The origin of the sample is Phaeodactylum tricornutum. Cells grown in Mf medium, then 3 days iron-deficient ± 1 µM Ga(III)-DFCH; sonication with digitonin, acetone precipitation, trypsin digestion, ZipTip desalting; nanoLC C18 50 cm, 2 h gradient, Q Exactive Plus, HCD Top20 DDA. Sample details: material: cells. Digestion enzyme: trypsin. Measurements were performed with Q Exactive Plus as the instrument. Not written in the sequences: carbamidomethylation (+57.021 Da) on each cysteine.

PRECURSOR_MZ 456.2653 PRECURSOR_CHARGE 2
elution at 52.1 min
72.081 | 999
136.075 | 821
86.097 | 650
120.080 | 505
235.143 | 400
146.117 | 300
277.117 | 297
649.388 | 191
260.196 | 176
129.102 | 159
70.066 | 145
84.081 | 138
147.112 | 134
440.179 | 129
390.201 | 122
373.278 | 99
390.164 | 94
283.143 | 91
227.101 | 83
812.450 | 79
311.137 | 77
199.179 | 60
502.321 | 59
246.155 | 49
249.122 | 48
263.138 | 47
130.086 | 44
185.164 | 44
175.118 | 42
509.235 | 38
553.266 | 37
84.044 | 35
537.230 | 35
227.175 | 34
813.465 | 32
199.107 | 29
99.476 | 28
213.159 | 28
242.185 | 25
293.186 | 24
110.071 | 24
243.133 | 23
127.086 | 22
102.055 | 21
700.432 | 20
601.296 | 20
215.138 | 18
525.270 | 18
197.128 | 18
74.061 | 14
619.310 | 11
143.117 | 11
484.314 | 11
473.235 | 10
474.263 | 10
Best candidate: VYFEILK
Conf.: very strong
Mods: none | Bonds covered: 6 of 6 | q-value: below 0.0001 | Species: Phaeodactylum tricornutum | Precursor neutral mass: 910.516 Da | Residues the ladder does not order: none
Fragment annotation: 147.112 [y1], 260.196 [y2], 373.278 [y3], 502.321 [y4], 649.388 [y5], 812.450 [y6], 263.138 [b2], 129.102 [y1-H2O], 130.086 [y1-NH3], 242.185 [y2-H2O], 484.314 [y4-H2O], 235.143 [a2], 199.179 [int IL-CO], 215.138 [int EI-CO], 227.175 [int IL], 243.133 [int EI], 249.122 [int FE-CO], 277.117 [int FE], 283.143 [int YF-CO], 311.137 [int YF], 390.201 [int FEI], 440.179 [int YFE], 553.266 [int YFEI], 72.081 [V immonium], 84.044 [E-H2O immonium], 84.081 [K-NH3 immonium], 86.097 [L/I immonium], 102.055 [E immonium], 120.080 [F immonium], 136.075 [Y immonium]